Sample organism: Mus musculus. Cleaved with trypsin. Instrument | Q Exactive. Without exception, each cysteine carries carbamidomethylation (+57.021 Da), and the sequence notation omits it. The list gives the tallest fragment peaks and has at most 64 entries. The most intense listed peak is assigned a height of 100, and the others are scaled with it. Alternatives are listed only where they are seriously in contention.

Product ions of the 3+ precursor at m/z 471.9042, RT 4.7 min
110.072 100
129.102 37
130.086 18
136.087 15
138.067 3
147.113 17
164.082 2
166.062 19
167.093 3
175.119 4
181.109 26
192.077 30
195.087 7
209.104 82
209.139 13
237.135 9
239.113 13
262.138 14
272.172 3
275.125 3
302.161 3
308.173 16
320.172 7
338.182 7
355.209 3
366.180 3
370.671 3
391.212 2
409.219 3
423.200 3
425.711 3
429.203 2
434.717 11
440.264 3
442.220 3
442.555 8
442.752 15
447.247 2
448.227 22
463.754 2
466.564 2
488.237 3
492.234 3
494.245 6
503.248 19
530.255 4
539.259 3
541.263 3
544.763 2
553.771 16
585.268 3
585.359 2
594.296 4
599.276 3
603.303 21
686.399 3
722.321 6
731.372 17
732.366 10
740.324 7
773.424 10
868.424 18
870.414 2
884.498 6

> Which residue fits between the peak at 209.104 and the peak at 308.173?
The step is 99.069; valine (V) has residue mass 99.068 and matches it.

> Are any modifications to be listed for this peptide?
No, none.

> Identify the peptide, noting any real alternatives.
AHVTHHSRPEDK
Conf.: 99%

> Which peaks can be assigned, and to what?
110.072	imm H
129.102	y1-H2O+
130.086	y1-NH3+
147.113	y1+
181.109	a2+
209.104	b2+
209.139	HV-CO internal
237.135	HV internal
239.113	TH internal
262.138	y2+
275.125	HH internal
308.173	b3+
320.172	HVT-H2O internal
338.182	HVT internal
391.212	b4-H2O+
409.219	b4+
425.711	y7-H2O++
434.717	y7++
448.227	y11+++
488.237	y4+
494.245	y8-H2O++
503.248	y8++
544.763	y9-H2O++
553.771	y9++
594.296	y10-H2O++
603.303	y10++
731.372	y6+
868.424	y7+